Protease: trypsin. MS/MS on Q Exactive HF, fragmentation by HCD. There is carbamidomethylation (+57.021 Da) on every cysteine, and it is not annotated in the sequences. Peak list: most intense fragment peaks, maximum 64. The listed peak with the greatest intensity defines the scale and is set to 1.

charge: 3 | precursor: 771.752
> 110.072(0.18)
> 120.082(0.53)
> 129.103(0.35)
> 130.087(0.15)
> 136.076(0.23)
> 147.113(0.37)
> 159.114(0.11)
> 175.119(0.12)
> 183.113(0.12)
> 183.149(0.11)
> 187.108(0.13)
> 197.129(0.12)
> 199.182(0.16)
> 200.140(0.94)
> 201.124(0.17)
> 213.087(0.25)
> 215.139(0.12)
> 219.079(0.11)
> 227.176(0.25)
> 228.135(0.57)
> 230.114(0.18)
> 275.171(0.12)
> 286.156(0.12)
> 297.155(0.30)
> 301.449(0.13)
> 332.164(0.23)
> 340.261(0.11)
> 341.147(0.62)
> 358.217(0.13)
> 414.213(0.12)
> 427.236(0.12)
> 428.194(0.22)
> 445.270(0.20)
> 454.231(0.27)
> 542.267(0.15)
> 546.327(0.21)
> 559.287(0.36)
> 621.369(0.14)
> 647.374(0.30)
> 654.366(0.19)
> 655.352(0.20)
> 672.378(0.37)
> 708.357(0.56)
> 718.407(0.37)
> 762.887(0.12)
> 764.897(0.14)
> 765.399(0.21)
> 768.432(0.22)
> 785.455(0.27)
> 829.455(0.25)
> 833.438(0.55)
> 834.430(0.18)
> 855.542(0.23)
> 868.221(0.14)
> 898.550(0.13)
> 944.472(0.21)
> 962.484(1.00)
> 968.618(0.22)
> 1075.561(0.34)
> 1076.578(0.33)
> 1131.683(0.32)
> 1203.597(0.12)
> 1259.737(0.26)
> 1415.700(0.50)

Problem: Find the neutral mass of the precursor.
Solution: In daltons, 2312.234, from (m/z − 1.00728) × 3.

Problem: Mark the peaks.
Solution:
m/z 147.113: y1
m/z 275.171: y2
m/z 445.270: y4
m/z 546.327: y5
m/z 647.374: y6
m/z 718.407: y7
m/z 833.438: y8
m/z 962.484: y9
m/z 1075.561: y10
m/z 1415.700: y13
m/z 708.357: y13(2+)
m/z 764.897: y14(2+)
m/z 228.135: b2
m/z 559.287: b5
m/z 672.378: b6
m/z 785.455: b7
m/z 898.550: b8
m/z 129.103: y1-H2O
m/z 130.087: y1-NH3
m/z 944.472: y9-H2O
m/z 297.155: b3-H2O
m/z 428.194: b4-H2O
m/z 542.267: b5-NH3
m/z 654.366: b6-H2O
m/z 655.352: b6-NH3
m/z 768.432: b7-NH3
m/z 200.140: a2
m/z 183.113: internal LS-H2O
m/z 199.182: internal LI-CO
m/z 201.124: internal LS
m/z 213.087: internal PD
m/z 219.079: internal SM
m/z 227.176: internal LI
m/z 332.164: internal LSM
m/z 340.261: internal LII
m/z 341.147: internal PDQ
m/z 358.217: internal MLI
m/z 454.231: internal LPDQ
m/z 765.399: y14(2+) iso1

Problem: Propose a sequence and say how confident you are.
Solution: NLSMLIILPDQIEDATTGLQK (99%)

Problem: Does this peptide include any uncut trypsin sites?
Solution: No site was missed.